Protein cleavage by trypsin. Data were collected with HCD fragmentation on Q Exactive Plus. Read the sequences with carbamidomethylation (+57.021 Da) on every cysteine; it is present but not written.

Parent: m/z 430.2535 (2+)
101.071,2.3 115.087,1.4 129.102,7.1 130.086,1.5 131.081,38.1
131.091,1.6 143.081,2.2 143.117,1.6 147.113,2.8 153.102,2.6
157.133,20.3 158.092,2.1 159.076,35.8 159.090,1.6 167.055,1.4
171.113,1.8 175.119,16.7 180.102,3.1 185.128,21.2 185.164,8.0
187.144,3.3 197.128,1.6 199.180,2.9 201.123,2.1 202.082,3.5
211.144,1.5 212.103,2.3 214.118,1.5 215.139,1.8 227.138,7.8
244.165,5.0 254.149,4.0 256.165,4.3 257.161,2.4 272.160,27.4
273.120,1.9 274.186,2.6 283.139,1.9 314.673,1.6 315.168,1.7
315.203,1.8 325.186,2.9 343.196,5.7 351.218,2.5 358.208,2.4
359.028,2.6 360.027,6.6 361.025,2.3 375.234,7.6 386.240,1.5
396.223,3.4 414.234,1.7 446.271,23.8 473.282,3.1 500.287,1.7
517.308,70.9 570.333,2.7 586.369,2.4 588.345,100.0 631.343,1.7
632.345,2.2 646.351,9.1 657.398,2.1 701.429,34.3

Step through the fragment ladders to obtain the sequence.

For precursor m/z 430.2535 and charge 2+: neutral mass 858.492 Da.

Reading the y ions from the C-terminus, with water plus a proton (19.018) as the start:
y1 175.119: +156.101 = R
y2 274.186: +99.067 = V
y3 375.234: +101.048 = T
y4 446.271: +71.037 = A
y5 517.308: +71.037 = A
y6 588.345: +71.037 = A
y7 701.429: +113.084 = L/I
Gap between the last y ion and the whole peptide (MH+): 158.07 = perhaps A + S, or G + T (order unknown)

b series, read from the N-terminus, starting from a proton (1.007):
b2 159.076: +158.069 = perhaps A + S, or G + T (order unknown)
b3 272.160: +113.084 = L/I
b4 343.196: +71.036 = A
b5 414.234: +71.038 = A

Putting the steps together: [158.069]LAAATVR. This is not a full sequence. Each L may be isoleucine.

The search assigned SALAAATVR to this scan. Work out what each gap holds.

158.069 = SA (calculated 158.069)
The whole peptide comes to 858.492 Da, against 858.492 measured.

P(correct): 0.99
Peaks accounted for: 115.087: internal-AA-CO, 131.081: a2, 143.081: internal-AA, 157.133: internal-AL-CO, 158.092: y1-NH3, 159.076: b2, 175.119: y1, 185.128: internal-AL, 201.123: internal-TV, 214.118: internal-AAA, 244.165: a3, 254.149: b3-H2O, 256.165: internal-ALA, 257.161: y2-NH3, 272.160: b3, 274.186: y2, 315.168: internal-AAAT, 315.203: a4, 325.186: b4-H2O, 343.196: b4, 351.218: y7²⁺, 358.208: y3-NH3, 375.234: y3, 386.240: a5, 396.223: b5-H2O, 414.234: b5, 446.271: y4, 517.308: y5, 570.333: y6-H2O, 588.345: y6, 701.429: y7